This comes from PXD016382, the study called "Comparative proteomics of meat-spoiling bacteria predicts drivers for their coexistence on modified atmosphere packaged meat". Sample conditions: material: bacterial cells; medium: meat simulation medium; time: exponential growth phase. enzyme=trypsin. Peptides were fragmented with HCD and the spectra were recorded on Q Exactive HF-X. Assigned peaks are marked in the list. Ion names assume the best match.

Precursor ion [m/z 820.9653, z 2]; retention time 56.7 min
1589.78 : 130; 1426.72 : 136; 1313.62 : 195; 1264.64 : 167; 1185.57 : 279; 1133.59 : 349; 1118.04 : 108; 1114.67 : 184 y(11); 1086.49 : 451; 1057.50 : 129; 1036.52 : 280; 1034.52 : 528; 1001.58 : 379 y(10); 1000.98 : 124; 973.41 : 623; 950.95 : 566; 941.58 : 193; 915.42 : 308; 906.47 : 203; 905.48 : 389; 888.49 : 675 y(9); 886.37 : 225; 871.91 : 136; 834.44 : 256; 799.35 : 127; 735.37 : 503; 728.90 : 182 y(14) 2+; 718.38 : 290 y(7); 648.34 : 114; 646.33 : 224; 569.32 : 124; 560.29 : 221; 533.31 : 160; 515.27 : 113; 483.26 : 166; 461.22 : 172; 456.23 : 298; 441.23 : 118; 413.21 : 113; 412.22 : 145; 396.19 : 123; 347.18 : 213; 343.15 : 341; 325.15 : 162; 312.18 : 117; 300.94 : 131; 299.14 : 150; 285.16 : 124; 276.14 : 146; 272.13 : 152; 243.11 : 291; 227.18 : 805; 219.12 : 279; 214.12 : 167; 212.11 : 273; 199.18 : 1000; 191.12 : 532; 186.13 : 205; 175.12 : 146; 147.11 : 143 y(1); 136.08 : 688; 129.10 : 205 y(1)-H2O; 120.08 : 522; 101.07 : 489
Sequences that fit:
#1 LAPNMLIGLGTNGEIK [fairly high]
Precursor mass error: +11.8 ppm; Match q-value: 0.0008; Protein match: Acetyltransferase (KII88_07050, A0AB35G0K4); Location: 511-526; Taxon: Leuconostoc gelidum; Precursor neutral mass: 1639.916 Da
Looks chimeric with: AFQNVASFDDTMVEAVSDETRK, charge 3, m/z 820.73; its peaks: b(2) = 219.12, b(3) = 347.18, b(4) = 461.22, y(4) = 533.31, b(5) = 560.29, y(5) = 648.34, y(6) = 735.37, y(7) = 834.44, y(8) = 905.48, y(9) = 1034.52, y(10) = 1133.59, y(11) = 1264.64